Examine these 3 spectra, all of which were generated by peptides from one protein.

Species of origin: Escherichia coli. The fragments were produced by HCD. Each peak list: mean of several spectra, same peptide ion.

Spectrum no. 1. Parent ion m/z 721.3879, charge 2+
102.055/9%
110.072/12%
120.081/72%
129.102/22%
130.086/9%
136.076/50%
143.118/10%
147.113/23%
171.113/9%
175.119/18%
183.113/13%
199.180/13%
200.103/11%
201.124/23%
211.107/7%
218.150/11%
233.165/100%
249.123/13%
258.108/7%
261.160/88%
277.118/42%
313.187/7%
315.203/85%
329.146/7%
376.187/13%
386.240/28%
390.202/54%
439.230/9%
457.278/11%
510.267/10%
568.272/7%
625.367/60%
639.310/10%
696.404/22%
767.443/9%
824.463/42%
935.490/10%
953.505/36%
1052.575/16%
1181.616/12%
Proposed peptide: IFEVEGAAPAAAPAK - 0.99
Interpreted peaks: 233.165 -> a2, 261.160 -> b2, 315.203 -> y3, 120.081 -> imm(F), 625.367 -> y7, 390.202 -> b3, 824.463 -> y10, 277.118 -> int. FE, 953.505 -> y11, 386.240 -> y4, 147.113 -> y1, 201.124 -> y2-NH3, 129.102 -> y1-H2O, 696.404 -> y8, 1052.575 -> y12, 249.123 -> int. FE-CO, 376.187 -> int. FEV, 1181.616 -> y13, 200.103 -> int. GAA, 457.278 -> y5, 218.150 -> y2, 935.490 -> y11-H2O, 102.055 -> imm(E), 130.086 -> y1-NH3, 767.443 -> y9, 313.187 -> y7(2+), 258.108 -> int. EGA, 329.146 -> int. EGAA

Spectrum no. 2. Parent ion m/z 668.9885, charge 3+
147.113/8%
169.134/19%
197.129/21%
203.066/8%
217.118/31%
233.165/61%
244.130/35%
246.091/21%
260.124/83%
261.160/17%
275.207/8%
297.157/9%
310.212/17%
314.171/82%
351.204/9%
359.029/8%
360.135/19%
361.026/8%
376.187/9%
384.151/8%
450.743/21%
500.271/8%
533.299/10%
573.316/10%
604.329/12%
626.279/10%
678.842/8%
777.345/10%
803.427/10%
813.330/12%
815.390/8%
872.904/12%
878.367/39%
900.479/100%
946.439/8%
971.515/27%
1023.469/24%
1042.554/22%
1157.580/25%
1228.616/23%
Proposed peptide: IFDSADGAADAAPAQAEEKK - 0.99
Interpreted peaks: 900.479 -> y8, 233.165 -> a2, 971.515 -> y9, 1157.580 -> y11, 1228.616 -> y12, 1042.554 -> y10, 450.743 -> y8(2+), 261.160 -> b2, 872.904 -> y18(2+), 604.329 -> y5, 626.279 -> int. PAQAEE, 533.299 -> y4, 777.345 -> b8, 803.427 -> y7, 376.187 -> b3, 297.157 -> int. PAQ, 203.066 -> int. DS, 946.439 -> y19(2+), 275.207 -> y2, 147.113 -> y1, 815.390 -> y17(2+), 678.842 -> y14(2+)

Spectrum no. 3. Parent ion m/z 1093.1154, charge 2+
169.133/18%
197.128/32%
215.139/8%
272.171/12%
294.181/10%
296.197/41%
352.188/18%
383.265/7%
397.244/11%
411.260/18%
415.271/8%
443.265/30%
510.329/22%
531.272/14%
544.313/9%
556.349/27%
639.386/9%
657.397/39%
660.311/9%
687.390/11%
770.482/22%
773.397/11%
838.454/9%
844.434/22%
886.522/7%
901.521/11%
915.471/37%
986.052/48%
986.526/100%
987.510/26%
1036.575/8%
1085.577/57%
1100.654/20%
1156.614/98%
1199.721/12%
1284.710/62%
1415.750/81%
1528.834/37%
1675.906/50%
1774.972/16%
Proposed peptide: ITPVVFIMKAVAAALEQMPR - 0.99
Interpreted peaks: 1156.614 -> y11, 1415.750 -> y13, 1284.710 -> y12, 1085.577 -> y10, 1675.906 -> y15, 986.052 -> y18(2+), 296.197 -> int. PVV, 657.397 -> b6, 1528.834 -> y14, 915.471 -> y8, 197.128 -> b2-H2O, 443.265 -> int. PVVF, 556.349 -> int. PVVFI, 844.434 -> y7, 770.482 -> b7, 510.329 -> b5, 1100.654 -> b10, 411.260 -> b4, 1774.972 -> y16, 531.272 -> y4, 272.171 -> y2, 1199.721 -> b11, 773.397 -> y6, 687.390 -> int. PVVFIM, 397.244 -> int. TPVV, 901.521 -> b8, 294.181 -> b3-H2O, 639.386 -> b6-H2O, 838.454 -> y15(2+), 660.311 -> y5, 215.139 -> b2, 1036.575 -> y19(2+), 383.265 -> a4

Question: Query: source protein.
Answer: Dihydrolipoyllysine-residue acetyltransferase component of pyruvate dehydrogenase complex (aceF, P06959).

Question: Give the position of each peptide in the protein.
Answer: IFDSADGAADAAPAQAEEKK (73-92), IFEVEGAAPAAAPAK (277-291), ITPVVFIMKAVAAALEQMPR (457-476).

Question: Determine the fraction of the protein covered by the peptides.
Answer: 55 out of 630 residues (9%).